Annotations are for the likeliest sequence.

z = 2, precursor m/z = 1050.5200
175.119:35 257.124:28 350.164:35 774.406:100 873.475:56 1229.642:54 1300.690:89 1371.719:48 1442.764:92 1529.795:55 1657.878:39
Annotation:
175.12  y(1) +R
774.41  y(8)
873.48  y(9) +V
1229.64  y(12) +EQV
1300.69  y(13) +A
1371.72  y(14) +A
1442.76  y(15) +A
1529.80  y(16) +S
1657.88  y(17) +Q
257.12  internal QQ
Plausible peptides:
- EGAGQQSAAAEQVVGSEAALAR, 90%
Error: +0.5 ppm | Cleavages seen: 9 of 21 | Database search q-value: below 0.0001 | Neutral mass: 2099.025 Da | Order not fixed by the main ion series: E1-Q5, E11-V13, G15-A21

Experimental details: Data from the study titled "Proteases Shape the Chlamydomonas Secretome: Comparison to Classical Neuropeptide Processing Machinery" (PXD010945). Biological source: Chlamydomonas reinhardtii. Sample details: material: soluble secretome of mating gametes; extract: SDS-PAGE gel slice, tryptic digest. The digestion used trypsin. The experiment used Orbitrap Fusion as its mass spectrometer.